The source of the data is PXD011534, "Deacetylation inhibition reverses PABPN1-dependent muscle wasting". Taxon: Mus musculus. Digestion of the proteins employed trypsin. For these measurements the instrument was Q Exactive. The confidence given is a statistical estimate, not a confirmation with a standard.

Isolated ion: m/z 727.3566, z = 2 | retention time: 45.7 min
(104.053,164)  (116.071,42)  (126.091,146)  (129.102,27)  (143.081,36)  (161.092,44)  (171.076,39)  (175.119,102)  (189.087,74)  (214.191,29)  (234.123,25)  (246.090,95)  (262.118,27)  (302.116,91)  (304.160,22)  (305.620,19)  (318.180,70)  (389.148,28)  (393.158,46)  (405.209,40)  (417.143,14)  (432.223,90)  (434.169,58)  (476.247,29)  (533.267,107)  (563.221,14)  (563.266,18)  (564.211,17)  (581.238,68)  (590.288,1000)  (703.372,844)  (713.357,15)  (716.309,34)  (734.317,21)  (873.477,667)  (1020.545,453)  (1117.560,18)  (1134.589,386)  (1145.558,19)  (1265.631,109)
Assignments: 590.288 = y6; 703.372 = y7; 873.477 = y8; 1020.545 = y9; 1134.589 = y10; 104.053 = Imm-M; 126.091 = Imm-K(ac)-NH3; 1265.631 = y11; 533.267 = y5; 175.119 = y1; 246.090 = internal MN; 302.116 = b3-H2O; 432.223 = internal NFK[Acetyl]; 189.087 = b2; 318.180 = internal FK[Acetyl]; 581.238 = b5; 434.169 = b4; 393.158 = internal MNF; 161.092 = a2; 405.209 = y3; 171.076 = b2-H2O; 476.247 = y4; 262.118 = internal NF; 234.123 = internal NF-CO; 304.160 = y2; 734.317 = b6-NH3; 1117.560 = y10-NH3; 563.266 = internal MNFK[Acetyl]; 564.211 = b5-NH3; 417.143 = b4-NH3
Peptide call: STMNFK[Acetyl]IGGATER
Posterior probability: 99%
Molecular formula: C61H100N18O21S; Monoisotopic mass: 1452.7031 Da; Precursor mass error: -3.1 ppm; Intensity explained: 95%; Bond coverage: 11 of 12; Protein: Fumarate hydratase, mitochondrial (Fh, P97807); Position in protein: 72-84